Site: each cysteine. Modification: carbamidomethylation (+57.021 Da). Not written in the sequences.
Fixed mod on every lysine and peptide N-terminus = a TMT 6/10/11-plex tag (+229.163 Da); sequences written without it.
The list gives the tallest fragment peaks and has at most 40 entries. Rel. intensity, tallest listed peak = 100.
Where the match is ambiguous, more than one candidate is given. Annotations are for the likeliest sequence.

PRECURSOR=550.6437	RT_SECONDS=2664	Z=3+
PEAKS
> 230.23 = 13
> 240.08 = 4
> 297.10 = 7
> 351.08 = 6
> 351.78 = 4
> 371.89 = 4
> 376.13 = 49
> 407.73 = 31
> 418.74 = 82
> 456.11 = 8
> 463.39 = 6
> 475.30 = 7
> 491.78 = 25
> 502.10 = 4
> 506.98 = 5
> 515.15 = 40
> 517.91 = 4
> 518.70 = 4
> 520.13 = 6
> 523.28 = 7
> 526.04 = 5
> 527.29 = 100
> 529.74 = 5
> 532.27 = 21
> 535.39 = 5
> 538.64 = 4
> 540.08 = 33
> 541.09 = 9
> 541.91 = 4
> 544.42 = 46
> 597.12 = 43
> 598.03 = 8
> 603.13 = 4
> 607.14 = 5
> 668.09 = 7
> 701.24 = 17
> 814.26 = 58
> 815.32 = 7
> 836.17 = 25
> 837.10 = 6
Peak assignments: 407.73 is b6++, 418.74 is y9++, 456.11 is b7++, 475.30 is y10++, 491.78 is b8++, 527.29 is b9++, 540.08 is y5, 541.09 is y5 M+1, 544.42 is p-H2O+++, 597.12 is y6, 598.03 is y6 M+1, 668.09 is y7, 701.24 is b5, 814.26 is b6, 815.32 is b6 M+1, 836.17 is y9, 837.10 is y9 M+1
Assignment: EATAVLPAAGPNPGR
Conf.: fairly high
Alternatives: none
Modified residues: only the fixed ones
Formula: C69[13C]4H121N20[15N]O22
Monoisotopic mass: 1648.9100 Da
Intensity explained: 70%
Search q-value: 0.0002
Protein: Solute carrier family 49 member 4 (Slc49a4, Q8BFQ6)
Residues: 32-46
Species: Mus musculus
Precursor neutral mass: 1648.909 Da

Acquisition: The origin of the sample is Mus musculus. Proteins were cut into peptides with trypsin. Acquired with CID fragmentation. Fragment tolerance: 0.5 m/z.